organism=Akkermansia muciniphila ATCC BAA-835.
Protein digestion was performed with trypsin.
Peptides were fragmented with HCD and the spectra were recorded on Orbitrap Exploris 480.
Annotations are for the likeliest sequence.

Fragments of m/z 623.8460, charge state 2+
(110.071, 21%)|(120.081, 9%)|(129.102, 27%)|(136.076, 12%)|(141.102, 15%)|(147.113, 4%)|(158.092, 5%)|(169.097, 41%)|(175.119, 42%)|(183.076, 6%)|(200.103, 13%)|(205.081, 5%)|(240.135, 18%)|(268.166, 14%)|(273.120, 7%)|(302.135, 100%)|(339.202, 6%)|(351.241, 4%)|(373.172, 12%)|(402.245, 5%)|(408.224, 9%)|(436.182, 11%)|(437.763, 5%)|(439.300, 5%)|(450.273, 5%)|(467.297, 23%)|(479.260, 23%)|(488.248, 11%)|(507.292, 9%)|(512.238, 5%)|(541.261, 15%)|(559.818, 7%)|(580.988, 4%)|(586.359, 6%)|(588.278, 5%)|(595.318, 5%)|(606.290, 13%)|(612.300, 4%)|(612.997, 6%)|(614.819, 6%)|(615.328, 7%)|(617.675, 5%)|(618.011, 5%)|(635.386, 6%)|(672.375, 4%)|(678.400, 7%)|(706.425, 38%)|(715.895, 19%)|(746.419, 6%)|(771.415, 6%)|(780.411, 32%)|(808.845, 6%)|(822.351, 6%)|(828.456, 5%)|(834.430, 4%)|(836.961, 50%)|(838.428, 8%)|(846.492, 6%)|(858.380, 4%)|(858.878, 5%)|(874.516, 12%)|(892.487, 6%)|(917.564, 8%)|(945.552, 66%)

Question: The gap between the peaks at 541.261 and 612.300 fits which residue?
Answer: The interval measures 71.039 and matches alanine (A), residue mass 71.037.

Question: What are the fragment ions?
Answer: {"y2 +AN(deam)": 205.081, "y3 +P": 302.135, "y4 +A": 373.172, "y6 +PA": 541.261, "y7 +A": 612.300, "b5": 467.297, "b7 +PA": 635.386, "b8 +A": 706.425, "b9++ +P": 402.245, "b10 +A": 874.516, "b10++": 437.763, "b11 +A": 945.552, "b5-NH3": 450.273, "a5": 439.300, "precursor-NH3++": 615.328, "internal-APA": 240.135, "internal-PAV": 268.166, "internal-APAV": 339.202, "internal-PAAPA": 408.224, "internal-PAAPAA": 479.260, "internal-PAVPAA": 507.292}

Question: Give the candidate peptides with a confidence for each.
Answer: KAPAVPAAPAAPAN(deam) - 98%

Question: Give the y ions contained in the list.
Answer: y2, y3, y4, y6 and y7.

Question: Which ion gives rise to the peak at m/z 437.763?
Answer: At m/z 437.763 the ion is b10++, which denotes the first 10 residues (KAPAVPAAPA), charge 2+.

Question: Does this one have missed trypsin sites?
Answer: Yes: after K1 (1 in all).